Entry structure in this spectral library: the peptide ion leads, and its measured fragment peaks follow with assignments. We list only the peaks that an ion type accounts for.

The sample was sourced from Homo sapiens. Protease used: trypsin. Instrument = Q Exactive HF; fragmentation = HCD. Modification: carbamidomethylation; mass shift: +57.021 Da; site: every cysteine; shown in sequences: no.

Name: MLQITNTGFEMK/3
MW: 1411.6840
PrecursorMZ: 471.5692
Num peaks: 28
120.081 999 imm F
129.102 359 y(1)-H2O
130.086 268 y(1)-NH3
147.113 427 y(1)
177.102 150 internal GF-CO
198.087 69 internal TN-H2O
205.097 152 internal GF
214.155 184 internal LQ-CO
216.098 73 internal TN
217.137 705 a(2)
242.150 273 internal LQ
245.132 180 b(2)
249.123 43 internal FE-CO
260.143 52 y(2)-H2O
277.119 110 internal FE
278.153 418 y(2)
334.140 130 internal GFE
373.191 319 b(3)
389.184 238 y(3)-H2O
407.196 112 y(3)
554.264 131 y(4)
611.286 263 y(5)
694.326 41 y(6)-H2O
712.334 106 y(6)
808.366 80 y(7)-H2O
826.380 49 y(7)
909.415 93 y(8)-H2O
910.405 83 y(8)-NH3
Confidence: 0.99

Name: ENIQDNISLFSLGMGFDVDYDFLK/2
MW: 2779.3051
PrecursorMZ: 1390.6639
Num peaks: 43
120.081 175 imm F
129.103 193 y(1)-H2O
136.076 216 imm Y
147.113 196 y(1)
226.083 222 b(2)-H2O
228.134 130 internal NI
242.150 185 internal IQ
244.093 796 b(2)
260.197 174 y(2)
339.167 370 b(3)-H2O
356.193 155 internal NIQ
357.176 368 b(3)
358.136 269 internal QDN
394.124 153 internal DYD
407.267 307 y(3)
467.225 209 b(4)-H2O
471.220 264 internal NIQD
522.298 264 y(4)
582.253 190 b(5)-H2O
583.242 110 b(5)-NH3
600.261 129 b(5)
685.357 740 y(5)
696.295 162 b(6)-H2O
697.281 295 b(6)-NH3
714.302 171 b(6)
782.372 151 y(6)-H2O
800.383 591 y(6)
809.378 411 b(7)-H2O
810.366 399 b(7)-NH3
827.387 204 b(7)
896.420 133 b(8)-H2O
897.406 158 b(8)-NH3
899.454 511 y(7)
1009.483 107 b(9)-H2O
1014.477 296 y(8)
1161.548 152 y(9)
1218.571 614 y(10)
1349.616 232 y(11)
1406.632 999 y(12)
1519.724 293 y(13)
1606.752 555 y(14)
1753.822 338 y(15)
1953.936 240 y(17)
Confidence: 0.99